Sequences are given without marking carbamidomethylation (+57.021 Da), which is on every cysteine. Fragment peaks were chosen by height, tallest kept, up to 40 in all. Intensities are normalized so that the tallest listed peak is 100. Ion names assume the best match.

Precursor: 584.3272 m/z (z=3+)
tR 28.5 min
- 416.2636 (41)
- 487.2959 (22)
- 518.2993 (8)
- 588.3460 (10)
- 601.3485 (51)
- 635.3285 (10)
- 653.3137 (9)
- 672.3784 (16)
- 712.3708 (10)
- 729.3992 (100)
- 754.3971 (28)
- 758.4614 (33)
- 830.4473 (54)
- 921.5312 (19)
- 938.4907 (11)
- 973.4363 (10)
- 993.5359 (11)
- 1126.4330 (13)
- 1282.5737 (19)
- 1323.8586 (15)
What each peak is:
- 416.26: y4
- 487.30: y5
- 601.35: y6
- 672.38: y7
- 729.40: y8
- 830.45: y9
- 758.46: b7
- 921.53: b8
- 712.37: y8-NH3
Ranked matches: {"AVLKFAQYTGANAIAGR": 0.90}
Theoretical neutral mass: 1749.9526 Da; Error: +4.1 ppm; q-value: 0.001; Order taken from the database: A1-Q7, I14-R17

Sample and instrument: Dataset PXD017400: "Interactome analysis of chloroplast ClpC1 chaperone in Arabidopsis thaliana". This one is from Arabidopsis thaliana. The sample: material: rosette leaf, StrepTactin affinity eluate. Protease for the digest: trypsin. Data acquired on Q Exactive.